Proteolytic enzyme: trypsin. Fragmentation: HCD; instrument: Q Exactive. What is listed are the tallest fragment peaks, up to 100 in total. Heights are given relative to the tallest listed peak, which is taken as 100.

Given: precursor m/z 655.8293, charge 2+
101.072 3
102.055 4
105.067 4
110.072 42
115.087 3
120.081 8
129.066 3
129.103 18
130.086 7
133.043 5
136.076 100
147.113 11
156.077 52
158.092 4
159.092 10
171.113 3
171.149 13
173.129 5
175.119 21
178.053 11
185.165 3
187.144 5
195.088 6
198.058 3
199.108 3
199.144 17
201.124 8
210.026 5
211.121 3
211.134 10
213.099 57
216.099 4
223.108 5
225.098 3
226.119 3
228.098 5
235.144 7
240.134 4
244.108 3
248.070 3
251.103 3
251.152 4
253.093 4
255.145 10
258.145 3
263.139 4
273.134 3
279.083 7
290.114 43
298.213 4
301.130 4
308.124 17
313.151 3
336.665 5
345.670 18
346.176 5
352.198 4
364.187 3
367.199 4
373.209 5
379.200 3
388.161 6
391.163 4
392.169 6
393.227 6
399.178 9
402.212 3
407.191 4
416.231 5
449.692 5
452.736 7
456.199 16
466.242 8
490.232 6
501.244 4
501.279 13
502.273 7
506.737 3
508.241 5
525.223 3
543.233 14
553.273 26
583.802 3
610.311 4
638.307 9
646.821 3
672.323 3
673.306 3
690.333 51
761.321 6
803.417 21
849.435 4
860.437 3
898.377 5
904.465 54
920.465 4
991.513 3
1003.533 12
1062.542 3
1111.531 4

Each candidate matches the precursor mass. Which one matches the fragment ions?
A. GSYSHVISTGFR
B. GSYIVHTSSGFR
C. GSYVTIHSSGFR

GSYVTIHSSGFR (C). b and y ions that find a matching peak: 5 for A, 7 for B and 15 for C.

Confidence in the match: firm
Ion assignments:
H immonium: 110.072
F immonium: 120.081
Y immonium: 136.076
y1-NH3+: 158.092
int. VT-CO: 173.129
y1+: 175.119
int. VT: 201.124
int. SY-CO: 223.108
int. HS: 225.098
int. YV-CO: 235.144
int. SY: 251.103
int. IH: 251.152
int. YV: 263.139
b3-H2O+: 290.114
b3+: 308.124
y6-H2O++: 336.665
y6++: 345.670
int. YVT-H2O: 346.176
int. TIH: 352.198
int. YVT: 364.187
a4+: 379.200
y7++: 402.212
b4+: 407.191
y8++: 452.736
y4+: 466.242
b5-H2O+: 490.232
y9++: 502.273
b5+: 508.241
y5+: 553.273
y10++: 583.802
p-H2O++: 646.821
y6-H2O+: 672.323
y6-NH3+: 673.306
y6+: 690.333
y7+: 803.417
y8+: 904.465
y9+: 1003.533